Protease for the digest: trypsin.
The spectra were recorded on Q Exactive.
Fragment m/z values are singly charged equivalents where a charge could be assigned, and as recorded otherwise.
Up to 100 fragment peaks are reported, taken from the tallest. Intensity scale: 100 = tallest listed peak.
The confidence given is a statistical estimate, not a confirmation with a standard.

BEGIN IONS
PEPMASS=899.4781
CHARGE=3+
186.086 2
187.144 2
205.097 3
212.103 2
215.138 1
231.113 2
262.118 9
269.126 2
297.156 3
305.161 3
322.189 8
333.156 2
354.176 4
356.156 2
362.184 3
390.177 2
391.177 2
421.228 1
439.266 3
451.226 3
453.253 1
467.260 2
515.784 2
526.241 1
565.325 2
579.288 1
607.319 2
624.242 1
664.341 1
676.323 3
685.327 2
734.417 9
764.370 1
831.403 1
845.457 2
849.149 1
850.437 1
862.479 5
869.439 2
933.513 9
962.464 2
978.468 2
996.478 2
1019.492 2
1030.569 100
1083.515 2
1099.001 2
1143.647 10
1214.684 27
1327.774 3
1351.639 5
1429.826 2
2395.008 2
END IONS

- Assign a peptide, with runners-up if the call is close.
  1) GFGAGPGPGGLQSGQTIALPAQGLIEFR - 0.99

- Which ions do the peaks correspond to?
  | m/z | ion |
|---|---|
| 322.189 | y2 |
| 451.226 | y3 |
| 734.417 | y6 |
| 862.479 | y7 |
| 933.513 | y8 |
| 467.260 | y8^2 |
| 1030.569 | y9 |
| 515.784 | y9^2 |
| 1143.647 | y10 |
| 1214.684 | y11 |
| 1327.774 | y12 |
| 205.097 | b2 |
| 262.118 | b3 |
| 333.156 | b4 |
| 390.177 | b5 |
| 996.478 | b12 |
| 1083.515 | b13 |
| 305.161 | y2-NH3 |
| 845.457 | y7-NH3 |
| 526.241 | b7-H2O |
| 978.468 | b12-H2O |
| 1351.639 | b16-H2O |
| 362.184 | a5 |
| 186.086 | GQ internal |
| 187.144 | TI-CO internal |
| 212.103 | GPG internal |
| 215.138 | TI internal |
| 269.126 | GPGG internal |
| 297.156 | PAQ internal |
| 354.176 | PAQG internal |

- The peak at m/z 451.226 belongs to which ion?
  m/z 451.226: y3, the last 3 residues (EFR), charge 1+.

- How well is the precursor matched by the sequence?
  The m/z calculates to 899.4767, so the error is +1.6 ppm.

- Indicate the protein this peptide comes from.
  Transcriptional regulator protein Pur-beta (PURB, Q96QR8), residues 156 to 183.